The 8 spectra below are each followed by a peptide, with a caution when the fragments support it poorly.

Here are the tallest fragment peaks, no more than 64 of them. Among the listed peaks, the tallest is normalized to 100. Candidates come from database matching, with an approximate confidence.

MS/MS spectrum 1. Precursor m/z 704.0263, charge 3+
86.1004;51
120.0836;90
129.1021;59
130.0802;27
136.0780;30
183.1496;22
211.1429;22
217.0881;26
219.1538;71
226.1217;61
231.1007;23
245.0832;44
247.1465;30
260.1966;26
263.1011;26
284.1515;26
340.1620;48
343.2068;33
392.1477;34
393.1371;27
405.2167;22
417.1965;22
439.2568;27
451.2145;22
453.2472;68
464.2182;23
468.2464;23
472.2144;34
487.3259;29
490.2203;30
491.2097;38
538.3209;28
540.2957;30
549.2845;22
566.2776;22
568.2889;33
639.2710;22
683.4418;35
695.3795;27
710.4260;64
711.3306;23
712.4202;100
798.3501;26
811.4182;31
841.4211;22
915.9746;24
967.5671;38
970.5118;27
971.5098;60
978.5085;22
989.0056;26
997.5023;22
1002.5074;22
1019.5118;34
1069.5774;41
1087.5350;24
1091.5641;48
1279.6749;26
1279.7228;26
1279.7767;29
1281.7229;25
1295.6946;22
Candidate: unidentified

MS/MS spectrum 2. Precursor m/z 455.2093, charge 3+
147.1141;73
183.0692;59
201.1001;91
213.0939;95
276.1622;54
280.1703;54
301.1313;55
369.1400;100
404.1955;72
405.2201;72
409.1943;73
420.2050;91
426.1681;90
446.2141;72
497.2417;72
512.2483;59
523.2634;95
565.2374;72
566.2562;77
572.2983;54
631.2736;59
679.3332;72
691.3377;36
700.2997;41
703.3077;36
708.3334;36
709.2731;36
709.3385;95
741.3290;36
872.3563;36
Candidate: unknown

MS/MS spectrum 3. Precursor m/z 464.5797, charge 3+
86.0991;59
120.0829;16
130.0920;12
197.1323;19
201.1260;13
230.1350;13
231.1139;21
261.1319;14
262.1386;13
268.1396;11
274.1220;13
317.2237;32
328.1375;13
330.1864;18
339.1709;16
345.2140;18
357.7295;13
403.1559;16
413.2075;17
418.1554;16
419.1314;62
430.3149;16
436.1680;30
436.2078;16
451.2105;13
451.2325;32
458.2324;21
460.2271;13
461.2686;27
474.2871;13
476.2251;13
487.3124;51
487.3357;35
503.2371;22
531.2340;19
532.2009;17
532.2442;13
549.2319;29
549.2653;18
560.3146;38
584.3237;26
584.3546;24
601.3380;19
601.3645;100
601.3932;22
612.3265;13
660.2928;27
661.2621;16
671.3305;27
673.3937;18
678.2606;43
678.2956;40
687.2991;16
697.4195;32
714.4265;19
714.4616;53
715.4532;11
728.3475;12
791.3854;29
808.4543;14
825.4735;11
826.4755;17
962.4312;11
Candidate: QFC(+57.02)LELNGLAVK (prob. 0.90)
Assignments: 86.0991 imm. L/I, 120.0829 imm. F, 317.2237 y_3, 357.7295 y_7++, 418.1554 b_3-H2O, 419.1314 b_3-NH3, 436.1680 b_3, 487.3357 y_5, 531.2340 b_4-H2O, 584.3546 y_6-NH3, 601.3645 y_6, 660.2928 b_5-H2O, 661.2621 b_5-NH3, 678.2956 b_5, 697.4195 y_7-NH3, 714.4616 y_7, 791.3854 b_6, 825.4735 y_8-H2O, 826.4755 y_8-NH3, 962.4312 b_8

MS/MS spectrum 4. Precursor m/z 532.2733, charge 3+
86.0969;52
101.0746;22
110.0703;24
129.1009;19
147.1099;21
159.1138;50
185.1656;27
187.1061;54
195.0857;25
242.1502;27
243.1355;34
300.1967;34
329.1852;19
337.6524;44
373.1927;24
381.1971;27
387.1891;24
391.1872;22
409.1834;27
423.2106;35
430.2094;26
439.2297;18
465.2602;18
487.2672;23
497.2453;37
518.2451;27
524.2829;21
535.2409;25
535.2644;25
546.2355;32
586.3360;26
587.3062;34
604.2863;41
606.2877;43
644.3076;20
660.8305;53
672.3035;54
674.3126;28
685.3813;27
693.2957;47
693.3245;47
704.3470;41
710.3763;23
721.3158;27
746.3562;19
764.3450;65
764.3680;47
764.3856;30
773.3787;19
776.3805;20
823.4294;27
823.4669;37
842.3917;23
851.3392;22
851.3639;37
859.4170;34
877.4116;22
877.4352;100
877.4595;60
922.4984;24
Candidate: not identified

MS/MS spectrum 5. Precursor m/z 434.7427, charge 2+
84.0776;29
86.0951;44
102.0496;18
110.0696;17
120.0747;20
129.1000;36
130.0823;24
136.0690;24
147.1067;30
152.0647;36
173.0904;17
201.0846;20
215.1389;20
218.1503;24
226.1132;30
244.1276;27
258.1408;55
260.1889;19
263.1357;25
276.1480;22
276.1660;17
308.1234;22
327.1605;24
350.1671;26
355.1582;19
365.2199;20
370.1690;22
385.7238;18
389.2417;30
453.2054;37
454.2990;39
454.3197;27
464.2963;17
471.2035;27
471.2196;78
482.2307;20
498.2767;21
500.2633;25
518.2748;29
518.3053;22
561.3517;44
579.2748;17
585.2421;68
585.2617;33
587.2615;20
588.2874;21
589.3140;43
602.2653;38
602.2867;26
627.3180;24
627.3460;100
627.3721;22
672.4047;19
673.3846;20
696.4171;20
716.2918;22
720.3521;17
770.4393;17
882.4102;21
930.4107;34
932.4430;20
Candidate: unknown

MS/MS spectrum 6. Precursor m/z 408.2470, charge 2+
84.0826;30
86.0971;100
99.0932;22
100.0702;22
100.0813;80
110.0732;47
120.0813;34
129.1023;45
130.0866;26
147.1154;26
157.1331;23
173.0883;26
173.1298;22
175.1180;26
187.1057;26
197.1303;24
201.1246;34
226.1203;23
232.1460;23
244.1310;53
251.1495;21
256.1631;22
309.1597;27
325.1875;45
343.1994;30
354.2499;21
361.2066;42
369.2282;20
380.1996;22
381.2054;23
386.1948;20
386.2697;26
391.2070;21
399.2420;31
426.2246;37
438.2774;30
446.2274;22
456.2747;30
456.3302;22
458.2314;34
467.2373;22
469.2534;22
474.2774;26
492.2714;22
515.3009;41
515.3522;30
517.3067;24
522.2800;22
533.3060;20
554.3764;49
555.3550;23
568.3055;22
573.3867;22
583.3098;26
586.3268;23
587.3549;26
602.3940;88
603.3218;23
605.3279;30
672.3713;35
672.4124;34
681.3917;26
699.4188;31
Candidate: unknown

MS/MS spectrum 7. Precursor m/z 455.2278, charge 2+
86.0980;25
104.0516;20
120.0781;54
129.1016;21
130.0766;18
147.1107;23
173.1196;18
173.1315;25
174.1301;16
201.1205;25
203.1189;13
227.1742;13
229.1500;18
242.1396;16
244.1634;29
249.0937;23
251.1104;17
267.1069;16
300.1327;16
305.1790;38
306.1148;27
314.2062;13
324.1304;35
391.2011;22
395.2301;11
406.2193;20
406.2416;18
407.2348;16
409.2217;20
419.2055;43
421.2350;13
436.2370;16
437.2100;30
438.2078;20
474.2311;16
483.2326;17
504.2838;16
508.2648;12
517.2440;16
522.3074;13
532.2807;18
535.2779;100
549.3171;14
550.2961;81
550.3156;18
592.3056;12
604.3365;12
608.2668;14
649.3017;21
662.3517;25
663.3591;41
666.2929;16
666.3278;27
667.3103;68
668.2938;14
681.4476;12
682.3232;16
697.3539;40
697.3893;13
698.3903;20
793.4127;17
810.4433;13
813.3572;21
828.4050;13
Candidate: not identified

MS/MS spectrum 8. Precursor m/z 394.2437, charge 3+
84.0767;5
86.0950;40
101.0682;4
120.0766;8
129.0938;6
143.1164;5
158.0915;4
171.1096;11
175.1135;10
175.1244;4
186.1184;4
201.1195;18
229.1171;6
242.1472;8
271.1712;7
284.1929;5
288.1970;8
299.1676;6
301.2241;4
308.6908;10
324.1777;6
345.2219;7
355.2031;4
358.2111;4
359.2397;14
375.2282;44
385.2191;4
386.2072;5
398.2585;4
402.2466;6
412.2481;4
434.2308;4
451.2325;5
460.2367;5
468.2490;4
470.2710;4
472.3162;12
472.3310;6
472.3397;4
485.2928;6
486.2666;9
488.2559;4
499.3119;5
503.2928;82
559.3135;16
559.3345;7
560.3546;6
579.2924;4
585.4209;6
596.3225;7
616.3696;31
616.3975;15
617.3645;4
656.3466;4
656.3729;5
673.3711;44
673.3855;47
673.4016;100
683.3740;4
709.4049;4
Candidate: GKPANQLLALR (prob. 0.45)
Assignments: 86.0950 imm. L/I, 158.0915 y_1-NH3, 271.1712 y_2-NH3, 355.2031 b_7++, 359.2397 y_3, 451.2325 b_5-NH3, 468.2490 b_5, 472.3310 y_4, 579.2924 b_6-NH3, 596.3225 b_6, 709.4049 b_7

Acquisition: The sample under study is from Homo sapiens. Tryptic digest of 4 µg cell lysate injected directly onto a 2 m, 100 µm i.d. monolithic silica C18 capillary column; 8 h gradient at 500 nL/min; TripleTOF 5600. Proteins were digested with trypsin. Recorded on TripleTOF 5600.